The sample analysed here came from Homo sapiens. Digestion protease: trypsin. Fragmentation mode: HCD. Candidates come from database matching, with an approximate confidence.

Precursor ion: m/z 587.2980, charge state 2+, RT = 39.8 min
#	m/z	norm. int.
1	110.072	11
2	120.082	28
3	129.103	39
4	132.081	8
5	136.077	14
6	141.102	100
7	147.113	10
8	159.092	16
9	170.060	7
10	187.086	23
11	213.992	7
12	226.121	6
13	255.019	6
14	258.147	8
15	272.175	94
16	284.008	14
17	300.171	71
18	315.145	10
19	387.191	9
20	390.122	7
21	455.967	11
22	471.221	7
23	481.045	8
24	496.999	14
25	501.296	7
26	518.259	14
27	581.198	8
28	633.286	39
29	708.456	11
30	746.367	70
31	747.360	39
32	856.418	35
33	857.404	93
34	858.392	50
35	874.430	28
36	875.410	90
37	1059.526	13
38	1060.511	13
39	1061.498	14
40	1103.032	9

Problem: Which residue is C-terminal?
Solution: K = lysine.

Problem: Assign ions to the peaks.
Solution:
m/z 147.113: y1 +K
m/z 518.259: y4 +NQE
m/z 633.286: y5 +N[Deamidated]
m/z 746.367: y6 +I
m/z 874.430: y7 +Q
m/z 1060.511: y8 +W
m/z 300.171: b2 +LW
m/z 129.103: y1-18
m/z 258.147: y2-18
m/z 387.191: y3-17
m/z 856.418: y7-18
m/z 857.404: y7-17
m/z 272.175: a2
m/z 315.145: int(WQ)
m/z 471.221: int(QIN[Deamidated]N)
m/z 159.092: imm W

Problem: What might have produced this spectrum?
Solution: LWQIN[Deamidated]NQEK
Estimated probability: 95%

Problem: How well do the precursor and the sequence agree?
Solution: The computed m/z is 587.2986; the error is therefore -1.0 ppm.

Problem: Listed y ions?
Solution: y1, y4, y5, y6, y7 and y8.

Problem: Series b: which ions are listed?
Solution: b2.